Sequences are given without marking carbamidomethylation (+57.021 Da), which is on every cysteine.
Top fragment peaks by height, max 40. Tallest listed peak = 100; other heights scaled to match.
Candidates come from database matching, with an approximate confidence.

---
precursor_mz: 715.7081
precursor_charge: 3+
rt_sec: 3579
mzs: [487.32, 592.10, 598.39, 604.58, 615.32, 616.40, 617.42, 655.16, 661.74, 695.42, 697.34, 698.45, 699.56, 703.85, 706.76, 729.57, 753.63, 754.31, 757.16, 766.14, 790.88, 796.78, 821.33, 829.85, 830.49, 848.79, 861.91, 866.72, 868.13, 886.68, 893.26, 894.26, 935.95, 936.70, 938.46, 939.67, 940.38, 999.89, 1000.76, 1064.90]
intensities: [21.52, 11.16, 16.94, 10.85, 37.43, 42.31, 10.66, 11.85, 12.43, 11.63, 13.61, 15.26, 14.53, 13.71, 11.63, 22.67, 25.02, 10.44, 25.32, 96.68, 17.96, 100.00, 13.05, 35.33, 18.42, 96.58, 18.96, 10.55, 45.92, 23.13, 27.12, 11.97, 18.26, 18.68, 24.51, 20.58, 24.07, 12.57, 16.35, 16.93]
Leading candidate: SNDGLQPLIESDFIEIVQK [90%]
Mods: none
Monoisotopic mass: 2144.1001 Da
Mass error: +1.1 ppm
Intensity explained: 37%
Bonds covered: 5 of 18
Protein: D-3-phosphoglycerate dehydrogenase (serA, P35136)
Protein positions: 11-29
Neutral mass: 2144.102 Da
Cleavage: one end was not made by the enzyme
Marked peaks:
y5 616.40
y6 729.57
y10(2+) 604.58
y13(2+) 766.14
b6 615.32
b9 938.46
b17(2+) 935.95
b7-17 695.42
y4 or b5 487.32
y5-18 or b6-17 598.39
b15(2+) or y14(2+) 829.85
y15(2+) or b16(2+) 886.68
y5 13C 617.42

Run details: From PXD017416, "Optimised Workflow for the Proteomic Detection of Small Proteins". Sample from Bacillus subtilis subsp. subtilis str. 168. Enzyme: trypsin. Ions fragmented via CID. Fragments were measured at unit resolution, so match them within 0.5 m/z.